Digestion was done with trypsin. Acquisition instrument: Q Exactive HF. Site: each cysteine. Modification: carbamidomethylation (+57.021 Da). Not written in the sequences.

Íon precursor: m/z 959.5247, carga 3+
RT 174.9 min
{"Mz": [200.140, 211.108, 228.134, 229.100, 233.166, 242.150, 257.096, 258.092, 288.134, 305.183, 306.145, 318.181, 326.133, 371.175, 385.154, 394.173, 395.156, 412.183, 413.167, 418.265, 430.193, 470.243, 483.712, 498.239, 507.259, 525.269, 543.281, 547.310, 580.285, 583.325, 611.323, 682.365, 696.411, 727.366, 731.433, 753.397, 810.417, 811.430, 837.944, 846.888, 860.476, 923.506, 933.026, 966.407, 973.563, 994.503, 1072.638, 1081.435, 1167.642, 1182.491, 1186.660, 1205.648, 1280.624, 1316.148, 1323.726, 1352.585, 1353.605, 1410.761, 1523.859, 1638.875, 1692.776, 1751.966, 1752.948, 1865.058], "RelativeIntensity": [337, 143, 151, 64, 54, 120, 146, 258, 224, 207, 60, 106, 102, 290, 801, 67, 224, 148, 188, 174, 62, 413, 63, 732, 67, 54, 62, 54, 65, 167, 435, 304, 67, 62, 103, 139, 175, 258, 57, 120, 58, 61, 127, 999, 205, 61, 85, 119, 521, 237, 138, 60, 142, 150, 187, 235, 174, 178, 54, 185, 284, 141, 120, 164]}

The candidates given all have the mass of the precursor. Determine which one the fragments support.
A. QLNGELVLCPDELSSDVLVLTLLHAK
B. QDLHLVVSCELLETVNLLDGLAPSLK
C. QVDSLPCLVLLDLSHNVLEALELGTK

C; QVDSLPCLVLLDLSHNVLEALELGTK. b and y ion matches: 2 for A, 0 for B and 19 for C.

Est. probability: 0.90
Labelled peaks: 305.183 is y_3; 418.265 is y_4; 547.310 is y_5; 731.433 is y_7; 860.476 is y_8; 973.563 is y_9; 1072.638 is y_10; 1186.660 is y_11; 1323.726 is y_12; 1410.761 is y_13; 1523.859 is y_14; 1638.875 is y_15; 1751.966 is y_16; 1865.058 is y_17; 933.026 is y_17++; 1167.642 is y_21++; 228.134 is b_2; 430.193 is b_4; 543.281 is b_5; 811.430 is y_15-NH3++; 211.108 is b_2-NH3; 326.133 is b_3-NH3; 412.183 is b_4-H2O; 413.167 is b_4-NH3; 525.269 is b_5-H2O; 994.503 is b_9-H2O; 200.140 is a_2; 371.175 is internal-LPC; 470.243 is internal-PCLV; 583.325 is internal-PCLVL; 696.411 is internal-PCLVLL